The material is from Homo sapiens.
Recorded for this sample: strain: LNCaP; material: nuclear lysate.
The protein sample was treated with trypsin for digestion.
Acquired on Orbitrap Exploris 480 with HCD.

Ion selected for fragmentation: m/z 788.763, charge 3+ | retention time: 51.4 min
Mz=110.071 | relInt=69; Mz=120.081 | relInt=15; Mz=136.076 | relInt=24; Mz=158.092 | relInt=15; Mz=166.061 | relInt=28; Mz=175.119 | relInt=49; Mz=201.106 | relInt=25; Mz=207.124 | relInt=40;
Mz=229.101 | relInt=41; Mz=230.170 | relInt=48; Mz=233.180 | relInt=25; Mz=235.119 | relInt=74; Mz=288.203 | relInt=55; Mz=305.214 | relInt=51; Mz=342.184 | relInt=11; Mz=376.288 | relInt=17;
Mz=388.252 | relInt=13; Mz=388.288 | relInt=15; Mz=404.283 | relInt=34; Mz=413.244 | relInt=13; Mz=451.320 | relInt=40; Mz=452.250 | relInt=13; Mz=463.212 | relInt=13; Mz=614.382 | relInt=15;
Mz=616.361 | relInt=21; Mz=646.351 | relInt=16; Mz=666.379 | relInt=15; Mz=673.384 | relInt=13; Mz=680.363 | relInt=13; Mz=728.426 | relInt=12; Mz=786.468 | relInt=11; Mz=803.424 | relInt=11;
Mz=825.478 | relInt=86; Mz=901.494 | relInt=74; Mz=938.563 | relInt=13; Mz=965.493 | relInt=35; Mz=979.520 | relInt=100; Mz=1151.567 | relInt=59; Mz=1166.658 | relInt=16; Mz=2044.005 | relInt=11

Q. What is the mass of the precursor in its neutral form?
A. 2363.267 Da, obtained as 3 × (m/z − 1.00728).

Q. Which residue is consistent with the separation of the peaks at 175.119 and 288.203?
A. The residue mass of leucine or isoleucine (L/I) is 113.084, which matches the gap of 113.084.

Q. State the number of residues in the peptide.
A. It has 16 residues.

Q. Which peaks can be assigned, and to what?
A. 175.12 y1, 288.20 y2, 646.35 y6, 979.52 y9, 1151.57 y11, 404.28 b1, 666.38 b3, 803.42 b9++, 158.09 y1-NH3, 376.29 a1, 120.08 immonium F, 136.08 immonium Y, 305.21 intact tag

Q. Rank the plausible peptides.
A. [TMTpro]-VFDK[TMTpro]DGN[Deamidated]GYISAAELR - 0.98

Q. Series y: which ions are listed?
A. y1, y2, y6, y9 and y11.

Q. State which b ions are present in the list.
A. b1, b3 and b9.